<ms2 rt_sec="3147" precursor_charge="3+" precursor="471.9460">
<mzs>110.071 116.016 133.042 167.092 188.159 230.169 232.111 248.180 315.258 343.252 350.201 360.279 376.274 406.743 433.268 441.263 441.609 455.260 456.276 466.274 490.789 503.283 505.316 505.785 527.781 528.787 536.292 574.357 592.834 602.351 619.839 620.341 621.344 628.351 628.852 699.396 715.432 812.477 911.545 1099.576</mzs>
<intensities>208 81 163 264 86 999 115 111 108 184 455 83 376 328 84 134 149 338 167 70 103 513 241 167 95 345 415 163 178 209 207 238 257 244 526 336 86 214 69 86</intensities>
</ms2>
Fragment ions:
- 110.071: immonium H
- 133.042: immonium C(cam)
- 230.169: intact tag
- 315.258: a1
- 343.252: b1
- 350.201: y3++
- 376.274: y1
- 406.743: y4++
- 455.260: b5++
- 456.276: y5++
- 466.274: precursor-NH3+++
- 503.283: b2
- 505.316: y2
- 527.781: y6-NH3++
- 536.292: y6++
- 574.357: a3
- 602.351: b3
- 699.396: y3
- 715.432: b4
- 812.477: y4
- 911.545: y5
Peptide matches:
* (tmt)-LC(cam)VLH(cam)EK(tmt): probable
Mods: a TMT 6/10/11-plex tag on the N-terminus, carbamidomethylation on C2, carbamidomethylation on H5 and a TMT 6/10/11-plex tag on K7; Formula: C57[13C]8H110N14[15N]2O16S; Theoretical neutral mass: 1412.8216 Da; Precursor mass error: -3.8 ppm; Backbone bonds with an ion: 6 of 6; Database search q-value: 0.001; Precursor neutral mass: 1412.816 Da; Order not fixed by the main ion series: none

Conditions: Taxonomy: Mus musculus. Sample details: material: CD4+ T cell blasts; extract: streptavidin affinity purification; mixed: p110δ-AviTag vs control pull-down, unstimulated vs TCR-stimulated. Digestion: trypsin. Mass spectrometer: Q Exactive Plus. Fragmentation method: HCD.